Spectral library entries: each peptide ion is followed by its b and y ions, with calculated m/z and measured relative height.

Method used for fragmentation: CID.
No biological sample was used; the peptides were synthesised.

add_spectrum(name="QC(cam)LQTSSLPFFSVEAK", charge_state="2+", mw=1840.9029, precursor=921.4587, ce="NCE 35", ions=[(289.096, 10, "b_2"), (347.193, 10, "y_3"), (402.181, 19, "b_3"), (446.261, 10, "y_4"), (530.239, 10, "b_4"), (533.293, 48, "y_5"), (631.287, 10, "b_5"), (680.361, 38, "y_6"), (718.319, 10, "b_6"), (720.872, 5, "y_13 2+"), (777.414, 5, "y_14 2+"), (805.351, 10, "b_7"), (827.430, 10, "y_7"), (857.429, 10, "y_15 2+"), (924.483, 5, "y_8"), (1037.567, 71, "y_9"), (1124.599, 81, "y_10"), (1162.556, 5, "b_10"), (1211.631, 100, "y_11"), (1309.625, 10, "b_11"), (1312.678, 95, "y_12"), (1440.737, 29, "y_13"), (1495.725, 10, "b_13"), (1553.821, 19, "y_14"), (1624.768, 5, "b_14")])

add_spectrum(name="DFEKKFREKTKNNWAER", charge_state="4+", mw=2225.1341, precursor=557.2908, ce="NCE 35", ions=[(175.119, 10, "y_1"), (263.103, 6, "b_2"), (304.162, 4, "y_2"), (340.174, 2, "y_8 3+"), (375.199, 40, "y_3"), (392.145, 4, "b_3"), (476.256, 4, "b_7 2+"), (477.920, 4, "y_11 3+"), (479.933, 10, "b_11 3+"), (509.757, 4, "y_8 2+"), (517.947, 17, "b_12 3+"), (520.240, 10, "b_4"), (526.943, 23, "y_12 3+"), (540.777, 15, "b_8 2+"), (561.278, 8, "y_4"), (569.641, 23, "y_13 3+"), (573.804, 6, "y_9 2+"), (604.825, 4, "b_9 2+"), (612.339, 100, "y_14 3+"), (617.988, 17, "b_14 3+"), (638.326, 10, "y_10 2+"), (641.667, 8, "b_15 3+"), (648.335, 2, "b_5"), (655.349, 90, "b_10 2+"), (675.321, 17, "y_5"), (684.681, 25, "b_16 3+"), (704.376, 4, "y_16 3+"), (719.396, 12, "b_11 2+"), (776.418, 4, "b_12 2+"), (789.364, 8, "y_6"), (795.404, 2, "b_6"), (833.439, 2, "b_13 2+"), (853.958, 4, "y_13 2+")])

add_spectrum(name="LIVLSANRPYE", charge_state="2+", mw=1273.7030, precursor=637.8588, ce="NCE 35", ions=[(227.175, 24, "b_2"), (311.124, 3, "y_2"), (326.244, 38, "b_3"), (408.177, 54, "y_3"), (434.274, 3, "b_8 2+"), (439.328, 19, "b_4"), (475.241, 1, "y_8 2+"), (482.801, 3, "b_9 2+"), (524.775, 38, "y_9 2+"), (526.360, 15, "b_5"), (564.278, 39, "y_4"), (581.317, 3, "y_10 2+"), (597.397, 14, "b_6"), (678.321, 44, "y_5"), (711.440, 6, "b_7"), (749.358, 48, "y_6"), (836.390, 100, "y_7"), (867.541, 80, "b_8"), (949.474, 50, "y_8"), (1048.542, 48, "y_9"), (1127.657, 10, "b_10")])

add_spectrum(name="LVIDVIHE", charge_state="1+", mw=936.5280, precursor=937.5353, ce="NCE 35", ions=[(285.119, 24, "y_2"), (326.244, 4, "b_3"), (398.203, 23, "y_3"), (441.271, 30, "b_4"), (497.272, 12, "y_4"), (540.339, 59, "b_5"), (612.299, 17, "y_5"), (653.423, 31, "b_6"), (725.383, 38, "y_6"), (790.482, 100, "b_7"), (824.451, 2, "y_7")])

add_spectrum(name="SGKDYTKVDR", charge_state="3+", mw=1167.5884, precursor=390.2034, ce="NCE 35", ions=[(145.061, 6, "b_2"), (175.119, 100, "y_1"), (195.111, 6, "y_3 2+"), (259.158, 24, "y_4 2+"), (273.156, 21, "b_3"), (290.146, 42, "y_2"), (309.682, 33, "y_5 2+"), (326.650, 7, "b_6 2+"), (391.214, 1, "y_6 2+"), (440.232, 24, "b_8 2+"), (448.727, 78, "y_7 2+"), (497.746, 31, "b_9 2+"), (512.775, 73, "y_8 2+"), (517.309, 75, "y_4"), (541.285, 42, "y_9 2+"), (551.246, 15, "b_5"), (618.357, 13, "y_5"), (652.294, 31, "b_6"), (780.389, 4, "b_7"), (781.420, 3, "y_6"), (896.447, 3, "y_7")])

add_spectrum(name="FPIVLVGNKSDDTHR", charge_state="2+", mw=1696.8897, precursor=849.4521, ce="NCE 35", ions=[(245.128, 1, "b_2"), (312.178, 3, "y_2"), (358.213, 7, "b_3"), (413.226, 36, "y_3"), (429.707, 9, "y_7 2+"), (457.281, 12, "b_4"), (515.239, 2, "y_9 2+"), (528.253, 29, "y_4"), (564.773, 3, "y_10 2+"), (570.365, 18, "b_5"), (621.315, 10, "y_11 2+"), (643.279, 8, "y_5"), (669.433, 20, "b_6"), (670.849, 19, "y_12 2+"), (693.867, 2, "b_13 2+"), (726.455, 5, "b_7"), (727.392, 11, "y_13 2+"), (730.311, 30, "y_6"), (762.396, 1, "b_14 2+"), (775.918, 18, "y_14 2+"), (840.498, 56, "b_8"), (858.406, 8, "y_7"), (968.593, 7, "b_9"), (972.449, 20, "y_8"), (1029.471, 100, "y_9"), (1055.625, 4, "b_10"), (1128.539, 53, "y_10"), (1170.652, 22, "b_11"), (1241.623, 37, "y_11"), (1285.679, 29, "b_12"), (1340.692, 11, "y_12"), (1386.726, 1, "b_13"), (1453.776, 5, "y_13"), (1523.785, 9, "b_14")])

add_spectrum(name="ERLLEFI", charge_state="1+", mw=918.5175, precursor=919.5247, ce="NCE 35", ions=[(279.170, 4, "y_2"), (286.151, 3, "b_2"), (399.235, 5, "b_3"), (512.319, 15, "b_4"), (641.362, 62, "b_5"), (788.430, 100, "b_6"), (790.482, 97, "y_6")])

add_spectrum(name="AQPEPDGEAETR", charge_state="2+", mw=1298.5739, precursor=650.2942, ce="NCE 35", ions=[(200.103, 3, "b_2"), (426.198, 2, "b_4"), (550.746, 100, "y_10 2+"), (874.390, 10, "y_8"), (1100.485, 25, "y_10")])

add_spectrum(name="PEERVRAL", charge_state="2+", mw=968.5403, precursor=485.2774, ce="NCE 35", ions=[(227.103, 3, "b_2"), (307.708, 17, "y_5 2+"), (356.145, 5, "b_3"), (359.240, 2, "y_3"), (372.230, 100, "y_6 2+"), (384.212, 8, "b_6 2+"), (419.730, 11, "b_7 2+"), (436.751, 2, "y_7 2+"), (458.309, 6, "y_4"), (512.246, 2, "b_4"), (614.410, 1, "y_5")])

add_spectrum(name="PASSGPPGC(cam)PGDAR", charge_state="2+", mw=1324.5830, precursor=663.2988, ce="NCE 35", ions=[(246.156, 27, "y_2"), (256.129, 7, "b_3"), (343.161, 6, "b_4"), (361.183, 1, "y_3"), (400.183, 8, "b_5"), (415.185, 3, "y_8 2+"), (418.204, 2, "y_4"), (463.711, 61, "y_9 2+"), (492.222, 14, "y_10 2+"), (497.235, 4, "b_6"), (515.257, 62, "y_5"), (579.254, 18, "y_12 2+"), (614.772, 7, "y_13 2+"), (651.310, 3, "b_8"), (675.288, 8, "y_6"), (732.309, 16, "y_7"), (811.340, 21, "b_9"), (829.362, 33, "y_8"), (908.393, 6, "b_10"), (926.415, 100, "y_9"), (965.415, 2, "b_11"), (983.436, 48, "y_10"), (1070.468, 23, "y_11"), (1080.442, 37, "b_12"), (1151.479, 3, "b_13"), (1157.500, 25, "y_12"), (1228.537, 4, "y_13")])

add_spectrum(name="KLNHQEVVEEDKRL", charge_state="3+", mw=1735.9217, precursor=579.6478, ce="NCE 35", ions=[(208.653, 3, "y_3 2+"), (242.186, 2, "b_2"), (266.166, 3, "y_4 2+"), (288.203, 7, "y_2"), (311.177, 5, "b_5 2+"), (330.687, 2, "y_5 2+"), (356.229, 5, "b_3"), (375.698, 19, "b_6 2+"), (395.209, 8, "y_6 2+"), (416.298, 71, "y_3"), (425.233, 57, "b_7 2+"), (444.743, 20, "y_7 2+"), (474.767, 32, "b_8 2+"), (493.288, 10, "b_4"), (494.277, 18, "y_8 2+"), (531.325, 35, "y_4"), (539.288, 20, "b_9 2+"), (558.798, 6, "y_9 2+"), (603.809, 8, "b_10 2+"), (621.347, 4, "b_5"), (622.828, 9, "y_10 2+"), (660.367, 21, "y_5"), (661.323, 57, "b_11 2+"), (691.357, 17, "y_11 2+"), (725.370, 3, "b_12 2+"), (748.379, 56, "y_12 2+"), (750.389, 9, "b_6"), (789.410, 48, "y_6"), (803.421, 7, "b_13 2+"), (804.921, 100, "y_13 2+"), (849.458, 16, "b_7"), (888.479, 27, "y_7"), (948.526, 8, "b_8"), (987.547, 5, "y_8"), (1077.569, 3, "b_9"), (1116.589, 2, "y_9"), (1321.638, 1, "b_11")])